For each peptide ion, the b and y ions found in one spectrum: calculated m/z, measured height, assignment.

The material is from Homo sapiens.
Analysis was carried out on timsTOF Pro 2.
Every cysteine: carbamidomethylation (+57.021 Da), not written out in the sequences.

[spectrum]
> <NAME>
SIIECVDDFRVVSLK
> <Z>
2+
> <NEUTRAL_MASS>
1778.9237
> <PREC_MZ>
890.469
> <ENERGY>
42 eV
mz	rel_int	assignment
201.123	30	b2
314.207	14	b3
443.250	100	b4
545.366	14	y5
701.467	33	y6
702.349	14	b6
817.376	31	b7
848.535	79	y7
932.403	12	b8
963.562	42	y8
1078.589	12	y9
1177.658	59	y10
1235.573	14	b10
1337.688	35	y11
1433.709	67	b12
1466.731	32	y12
1633.825	46	b14

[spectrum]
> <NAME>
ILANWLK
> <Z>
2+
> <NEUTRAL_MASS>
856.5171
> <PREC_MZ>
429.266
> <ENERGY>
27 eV
mz	rel_int	assignment
227.175	49	b2
260.197	42	y2
446.276	34	y3
560.319	35	y4
598.335	32	b5
631.356	100	y5
744.440	78	y6

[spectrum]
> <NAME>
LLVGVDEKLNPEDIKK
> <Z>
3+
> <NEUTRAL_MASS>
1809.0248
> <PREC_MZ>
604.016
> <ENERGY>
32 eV
mz	rel_int	assignment
227.175	43	b2
275.208	63	y2
388.292	92	y3
478.774	43	y8++
503.319	41	y4
542.822	40	y9++
597.361	19	b6
607.343	43	y10++
632.361	94	y5
664.856	19	y11++
714.391	68	y12++
729.414	68	y6
742.901	75	y13++
792.436	67	y14++
843.457	40	y7
956.541	84	y8
1084.636	100	y9
1328.706	32	y11
1427.774	56	y12